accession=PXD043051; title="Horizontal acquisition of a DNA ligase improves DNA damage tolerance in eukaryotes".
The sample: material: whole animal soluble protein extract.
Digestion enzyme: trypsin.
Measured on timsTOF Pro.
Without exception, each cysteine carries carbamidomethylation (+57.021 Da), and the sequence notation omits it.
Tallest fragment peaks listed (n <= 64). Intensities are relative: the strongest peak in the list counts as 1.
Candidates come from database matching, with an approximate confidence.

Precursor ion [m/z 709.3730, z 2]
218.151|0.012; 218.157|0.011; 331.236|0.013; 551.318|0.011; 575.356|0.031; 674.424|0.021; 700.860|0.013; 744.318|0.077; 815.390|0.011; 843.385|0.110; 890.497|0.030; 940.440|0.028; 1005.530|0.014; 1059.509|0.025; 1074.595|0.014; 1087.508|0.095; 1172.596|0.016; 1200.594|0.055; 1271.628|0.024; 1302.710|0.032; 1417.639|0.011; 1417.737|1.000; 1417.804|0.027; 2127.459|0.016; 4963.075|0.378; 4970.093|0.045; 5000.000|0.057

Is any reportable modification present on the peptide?
No modifications to list.

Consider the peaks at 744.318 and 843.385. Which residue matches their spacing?
The match is valine (V): gap 99.067, residue mass 99.068.

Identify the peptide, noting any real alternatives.
1. DVEREDVPFIAK (very strong)

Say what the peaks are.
[(218.151, "y2"), (331.236, "y3"), (575.356, "y5"), (674.424, "y6"), (700.860, "prec-NH3(2+)"), (744.318, "b6"), (815.390, "a7"), (843.385, "b7"), (940.440, "b8"), (1059.509, "a9"), (1074.595, "y9"), (1087.508, "b9"), (1172.596, "a10"), (1200.594, "b10"), (1271.628, "b11"), (1302.710, "y11"), (1417.737, "prec")]

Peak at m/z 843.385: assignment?
At m/z 843.385 the ion is b7, which denotes the first 7 residues (DVEREDV), charge 1+.

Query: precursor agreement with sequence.
+4.6 ppm, based on a calculated m/z of 709.3697.

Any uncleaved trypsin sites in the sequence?
Missed cleavages: 1; C-terminal to R4.

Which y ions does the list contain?
y2, y3, y5, y6, y9 and y11.